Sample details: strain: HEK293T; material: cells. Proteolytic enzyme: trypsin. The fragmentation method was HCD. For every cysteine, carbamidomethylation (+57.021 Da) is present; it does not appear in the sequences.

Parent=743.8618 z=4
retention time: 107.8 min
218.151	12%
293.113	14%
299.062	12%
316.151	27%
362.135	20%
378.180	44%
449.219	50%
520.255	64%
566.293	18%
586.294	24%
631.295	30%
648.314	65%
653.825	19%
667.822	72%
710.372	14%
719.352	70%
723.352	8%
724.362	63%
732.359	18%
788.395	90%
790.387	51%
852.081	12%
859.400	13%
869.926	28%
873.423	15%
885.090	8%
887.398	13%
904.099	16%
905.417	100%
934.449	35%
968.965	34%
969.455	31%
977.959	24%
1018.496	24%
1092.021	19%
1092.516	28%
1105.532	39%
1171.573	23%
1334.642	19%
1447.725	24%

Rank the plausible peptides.
TIDHVKGDSFAYIQYESLDAAQAACAK 99%

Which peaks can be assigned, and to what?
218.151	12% y2+
293.113	14% internal YE
299.062	12% ?
316.151	27% y6-NH3++
362.135	20% ?
378.180	44% y3+
449.219	50% y4+
520.255	64% y5+
566.293	18% b5+
586.294	24% b11++
631.295	30% y6-NH3+
648.314	65% y6+
653.825	19% ?
667.822	72% b12++
710.372	14% ?
719.352	70% y7+
723.352	8% ?
724.362	63% b13++
732.359	18% ?
788.395	90% b14++
790.387	51% y8+
852.081	12% ?
859.400	13% ?
869.926	28% b15++
873.423	15% ?
885.090	8% ?
887.398	13% y9-H2O+
904.099	16% ?
905.417	100% y9+
934.449	35% b16++
968.965	34% b17-H2O++
969.455	31% b17-NH3++
977.959	24% b17++
1018.496	24% y10+
1092.021	19% b19++
1092.516	28% b19++ M+1
1105.532	39% y11+
1171.573	23% b11+
1334.642	19% b12+
1447.725	24% b13+

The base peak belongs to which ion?
The annotation at m/z 905.417 is y9+, which stands for the last 9 residues (DAAQAACAK), charge 1+.

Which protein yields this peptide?
Putative RNA-binding protein 15B (RBM15B, Q8NDT2), residues 446 to 472.